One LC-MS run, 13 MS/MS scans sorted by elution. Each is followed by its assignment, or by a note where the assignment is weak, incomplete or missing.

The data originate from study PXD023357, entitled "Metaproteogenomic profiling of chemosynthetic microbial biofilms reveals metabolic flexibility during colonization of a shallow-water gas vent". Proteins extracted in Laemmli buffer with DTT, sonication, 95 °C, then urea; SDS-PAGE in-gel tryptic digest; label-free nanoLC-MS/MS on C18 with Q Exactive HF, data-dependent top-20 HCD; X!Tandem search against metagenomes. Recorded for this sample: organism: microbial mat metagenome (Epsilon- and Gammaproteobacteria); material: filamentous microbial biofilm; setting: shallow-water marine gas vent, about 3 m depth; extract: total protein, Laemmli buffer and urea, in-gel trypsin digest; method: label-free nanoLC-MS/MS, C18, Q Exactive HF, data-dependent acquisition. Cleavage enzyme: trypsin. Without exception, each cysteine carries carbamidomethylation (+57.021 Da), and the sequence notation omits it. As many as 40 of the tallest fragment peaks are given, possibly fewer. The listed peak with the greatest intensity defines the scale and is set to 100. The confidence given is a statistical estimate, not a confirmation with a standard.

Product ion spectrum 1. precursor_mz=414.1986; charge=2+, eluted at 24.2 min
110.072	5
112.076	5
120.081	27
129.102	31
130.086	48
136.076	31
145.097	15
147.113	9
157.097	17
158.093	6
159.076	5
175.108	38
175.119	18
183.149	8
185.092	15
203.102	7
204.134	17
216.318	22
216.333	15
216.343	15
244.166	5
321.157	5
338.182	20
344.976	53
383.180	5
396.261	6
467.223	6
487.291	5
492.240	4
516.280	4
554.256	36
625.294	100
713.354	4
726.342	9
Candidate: TTASEYR
Estimated probability: 98%
Lower-ranked matches: none
Calculated mass: 826.3821 Da
Residues whose order the peaks leave open: none
Interpreted peaks:
m/z 136.076: Y immonium
m/z 158.093: y1-NH3+
m/z 159.076: int. AS
m/z 175.108: a2+
m/z 175.119: y1+
m/z 185.092: b2-H2O+
m/z 203.102: b2+
m/z 321.157: y2-NH3+
m/z 338.182: y2+
m/z 467.223: y3+
m/z 554.256: y4+
m/z 625.294: y5+
m/z 726.342: y6+

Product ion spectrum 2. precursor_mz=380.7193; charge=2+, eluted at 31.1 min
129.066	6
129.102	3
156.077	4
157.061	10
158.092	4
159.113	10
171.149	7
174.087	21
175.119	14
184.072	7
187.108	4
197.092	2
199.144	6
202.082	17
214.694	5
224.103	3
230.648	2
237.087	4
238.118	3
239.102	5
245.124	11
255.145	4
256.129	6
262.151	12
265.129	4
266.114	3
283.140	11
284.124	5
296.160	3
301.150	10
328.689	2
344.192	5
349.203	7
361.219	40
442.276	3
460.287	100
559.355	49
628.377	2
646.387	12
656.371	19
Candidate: NSVVVSR
Estimated probability: 98%
Lower-ranked matches: none
Calculated mass: 759.4239 Da
Residues whose order the peaks leave open: none
Interpreted peaks:
m/z 158.092: y1-NH3+
m/z 159.113: int. SV-CO
m/z 171.149: int. VV-CO
m/z 174.087: a2+
m/z 175.119: y1+
m/z 184.072: b2-H2O+
m/z 187.108: int. SV
m/z 199.144: int. VV
m/z 202.082: b2+
m/z 230.648: y4++
m/z 245.124: y2-NH3+
m/z 262.151: y2+
m/z 283.140: b3-H2O+
m/z 284.124: b3-NH3+
m/z 301.150: b3+
m/z 344.192: y3-NH3+
m/z 361.219: y3+
m/z 442.276: y4-H2O+
m/z 460.287: y4+
m/z 559.355: y5+
m/z 628.377: y6-H2O+
m/z 646.387: y6+

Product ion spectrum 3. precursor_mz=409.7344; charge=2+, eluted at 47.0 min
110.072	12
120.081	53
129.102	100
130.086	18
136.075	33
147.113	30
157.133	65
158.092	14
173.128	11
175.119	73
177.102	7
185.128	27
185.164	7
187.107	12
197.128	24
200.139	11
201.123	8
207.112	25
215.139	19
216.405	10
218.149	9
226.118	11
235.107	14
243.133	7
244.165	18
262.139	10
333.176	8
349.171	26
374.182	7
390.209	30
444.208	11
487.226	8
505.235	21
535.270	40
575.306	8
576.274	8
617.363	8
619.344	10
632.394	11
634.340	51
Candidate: ALVSVSDK
Estimated probability: 85%
Lower-ranked matches: something else (15%)
Calculated mass: 817.4545 Da
Residues whose order the peaks leave open: A1-L2, S4-V5
Interpreted peaks:
m/z 129.102: y1-H2O+
m/z 130.086: y1-NH3+
m/z 147.113: y1+
m/z 157.133: a2+
m/z 185.128: b2+
m/z 262.139: y2+
m/z 349.171: y3+
m/z 535.270: y5+
m/z 634.340: y6+

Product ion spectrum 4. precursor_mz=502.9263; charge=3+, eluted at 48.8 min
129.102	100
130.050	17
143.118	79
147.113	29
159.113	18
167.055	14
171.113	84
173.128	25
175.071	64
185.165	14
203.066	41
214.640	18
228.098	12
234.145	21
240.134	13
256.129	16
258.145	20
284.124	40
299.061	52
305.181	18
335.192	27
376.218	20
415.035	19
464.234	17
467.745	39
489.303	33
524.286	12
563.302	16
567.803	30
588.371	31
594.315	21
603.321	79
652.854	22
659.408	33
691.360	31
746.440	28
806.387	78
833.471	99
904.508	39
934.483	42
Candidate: DSIGSLKDGAVETSK
Estimated probability: 98%
Lower-ranked matches: none
Calculated mass: 1505.7573 Da
Residues whose order the peaks leave open: D1-S2, I3-G4, G9-A10
Interpreted peaks:
m/z 129.102: y1-H2O+
m/z 147.113: y1+
m/z 175.071: a2+
m/z 203.066: b2+
m/z 234.145: y2+
m/z 335.192: y3+
m/z 464.234: y4+
m/z 467.745: y9++
m/z 524.286: y10++
m/z 563.302: y5+
m/z 567.803: y11++
m/z 652.854: y13++
m/z 691.360: y7+
m/z 806.387: y8+
m/z 934.483: y9+
Looks chimeric with: VASSAVLASAK, charge 2, m/z 502.29; its peaks: b2+ 171.113, b3+ 258.145, y3+ 305.181, y4+ 376.218, y5+ 489.303, y6+ 588.371, y7+ 659.408, y8+ 746.440, y9+ 833.471, y10+ 904.508

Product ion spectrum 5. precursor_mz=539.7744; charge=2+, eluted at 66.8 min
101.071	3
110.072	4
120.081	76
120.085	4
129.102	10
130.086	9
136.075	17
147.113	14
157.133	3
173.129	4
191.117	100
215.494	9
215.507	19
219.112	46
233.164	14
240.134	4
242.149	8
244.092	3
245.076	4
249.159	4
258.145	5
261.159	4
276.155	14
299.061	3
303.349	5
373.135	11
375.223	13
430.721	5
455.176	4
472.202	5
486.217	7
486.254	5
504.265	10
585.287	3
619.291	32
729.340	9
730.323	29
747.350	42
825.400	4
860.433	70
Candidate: unassigned

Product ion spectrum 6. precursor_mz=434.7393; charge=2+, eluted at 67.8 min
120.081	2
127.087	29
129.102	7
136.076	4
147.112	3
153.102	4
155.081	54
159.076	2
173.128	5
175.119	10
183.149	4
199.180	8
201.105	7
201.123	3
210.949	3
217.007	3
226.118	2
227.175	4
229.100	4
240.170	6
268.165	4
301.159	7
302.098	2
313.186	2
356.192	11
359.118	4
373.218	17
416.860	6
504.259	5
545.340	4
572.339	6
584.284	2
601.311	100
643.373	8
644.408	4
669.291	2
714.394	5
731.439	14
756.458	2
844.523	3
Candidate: GPIPMPTR
Estimated probability: 80%
Lower-ranked matches: something else (20%)
Interpreted peaks:
m/z 127.087: a2+
m/z 155.081: b2+
m/z 175.119: y1+
m/z 201.105: int. PM-CO
m/z 229.100: int. PM
m/z 240.170: a3+
m/z 268.165: b3+
m/z 301.159: y5++
m/z 356.192: y3-NH3+
m/z 373.218: y3+
m/z 504.259: y4+
m/z 584.284: y5-NH3+
m/z 601.311: y5+
m/z 714.394: y6+

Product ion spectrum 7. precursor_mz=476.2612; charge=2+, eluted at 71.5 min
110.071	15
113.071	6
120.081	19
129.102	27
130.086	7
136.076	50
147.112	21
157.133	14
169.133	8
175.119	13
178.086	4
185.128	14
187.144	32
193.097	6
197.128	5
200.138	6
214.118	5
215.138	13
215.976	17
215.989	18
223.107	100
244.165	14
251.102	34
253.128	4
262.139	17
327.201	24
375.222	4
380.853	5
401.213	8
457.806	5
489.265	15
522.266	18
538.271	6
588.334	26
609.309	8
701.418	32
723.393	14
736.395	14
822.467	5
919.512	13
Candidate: SYIVNIDK
Estimated probability: 98%
Lower-ranked matches: none
Calculated mass: 950.5073 Da
Residues whose order the peaks leave open: S1-Y2
Interpreted peaks:
m/z 129.102: y1-H2O+
m/z 130.086: y1-NH3+
m/z 136.076: Y immonium
m/z 147.112: y1+
m/z 214.118: int. VN
m/z 223.107: a2+
m/z 251.102: b2+
m/z 262.139: y2+
m/z 327.201: int. IVN
m/z 375.222: y3+
m/z 489.265: y4+
m/z 588.334: y5+
m/z 701.418: y6+

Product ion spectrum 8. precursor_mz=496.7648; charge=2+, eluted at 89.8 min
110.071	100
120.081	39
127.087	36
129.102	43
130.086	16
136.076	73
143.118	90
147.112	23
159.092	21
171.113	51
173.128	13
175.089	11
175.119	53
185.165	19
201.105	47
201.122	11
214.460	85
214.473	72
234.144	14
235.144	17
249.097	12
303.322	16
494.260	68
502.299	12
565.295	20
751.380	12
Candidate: unidentified

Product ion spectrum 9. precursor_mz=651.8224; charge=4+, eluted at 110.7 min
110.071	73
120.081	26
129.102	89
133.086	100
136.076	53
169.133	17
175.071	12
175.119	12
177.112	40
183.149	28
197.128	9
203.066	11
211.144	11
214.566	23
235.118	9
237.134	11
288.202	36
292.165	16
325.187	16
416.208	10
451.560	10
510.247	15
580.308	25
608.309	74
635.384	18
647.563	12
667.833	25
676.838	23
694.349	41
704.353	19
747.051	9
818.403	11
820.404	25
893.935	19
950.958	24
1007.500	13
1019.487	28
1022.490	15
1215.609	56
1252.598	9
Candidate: no reliable match

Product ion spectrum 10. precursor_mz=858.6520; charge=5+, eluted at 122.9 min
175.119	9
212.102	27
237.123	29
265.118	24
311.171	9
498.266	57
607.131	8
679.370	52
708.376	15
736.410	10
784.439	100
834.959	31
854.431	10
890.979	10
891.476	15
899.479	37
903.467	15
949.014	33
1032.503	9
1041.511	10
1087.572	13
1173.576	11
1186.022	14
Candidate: none found

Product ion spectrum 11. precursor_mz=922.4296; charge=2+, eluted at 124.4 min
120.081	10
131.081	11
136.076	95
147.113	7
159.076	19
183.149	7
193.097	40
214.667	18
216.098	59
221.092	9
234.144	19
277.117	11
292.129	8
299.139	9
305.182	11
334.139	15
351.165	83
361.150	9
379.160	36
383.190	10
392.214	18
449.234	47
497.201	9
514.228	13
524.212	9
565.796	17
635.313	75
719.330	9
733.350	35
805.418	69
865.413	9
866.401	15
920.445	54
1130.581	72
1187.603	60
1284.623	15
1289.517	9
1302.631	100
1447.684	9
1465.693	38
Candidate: no reliable match

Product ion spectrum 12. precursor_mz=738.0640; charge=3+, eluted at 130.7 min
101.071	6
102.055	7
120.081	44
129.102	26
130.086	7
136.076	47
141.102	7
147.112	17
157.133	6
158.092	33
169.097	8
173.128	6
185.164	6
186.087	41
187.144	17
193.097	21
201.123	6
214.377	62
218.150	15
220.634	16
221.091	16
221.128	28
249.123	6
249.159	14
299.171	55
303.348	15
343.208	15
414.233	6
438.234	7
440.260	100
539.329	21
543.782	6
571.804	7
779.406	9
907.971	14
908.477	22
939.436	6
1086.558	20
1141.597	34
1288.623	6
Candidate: NAIVGSIGVIM(+15.99)PHYNLGELAK
Estimated probability: 90%
Lower-ranked matches: none
Calculated mass: 2211.1722 Da
Residues whose order the peaks leave open: N1-A2, G5-I7, G8-I10, P12-L19
Interpreted peaks:
m/z 102.055: E immonium
m/z 129.102: y1-H2O+
m/z 130.086: y1-NH3+
m/z 136.076: Y immonium
m/z 147.112: y1+
m/z 158.092: a2+
m/z 186.087: b2+
m/z 201.123: y2-NH3+
m/z 218.150: y2+
m/z 299.171: b3+
m/z 438.234: b5-NH3+
m/z 779.406: y14++
m/z 907.971: y17++
m/z 908.477: y17++ M+1
m/z 1141.597: y10+
m/z 1288.623: y11+

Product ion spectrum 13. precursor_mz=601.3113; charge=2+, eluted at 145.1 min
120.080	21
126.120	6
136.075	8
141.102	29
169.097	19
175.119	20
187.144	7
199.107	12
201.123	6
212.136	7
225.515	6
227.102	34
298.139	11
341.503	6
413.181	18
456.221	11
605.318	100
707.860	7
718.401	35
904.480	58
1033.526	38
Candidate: APEWLPWFR
Estimated probability: 95%
Lower-ranked matches: none
Calculated mass: 1200.6080 Da
Residues whose order the peaks leave open: A1-P2, P6-F8
Interpreted peaks:
m/z 120.080: F immonium
m/z 141.102: a2+
m/z 169.097: b2+
m/z 175.119: y1+
m/z 199.107: int. PE-CO
m/z 227.102: int. PE
m/z 298.139: b3+
m/z 413.181: int. PEW
m/z 605.318: y4+
m/z 718.401: y5+
m/z 904.480: y6+
m/z 1033.526: y7+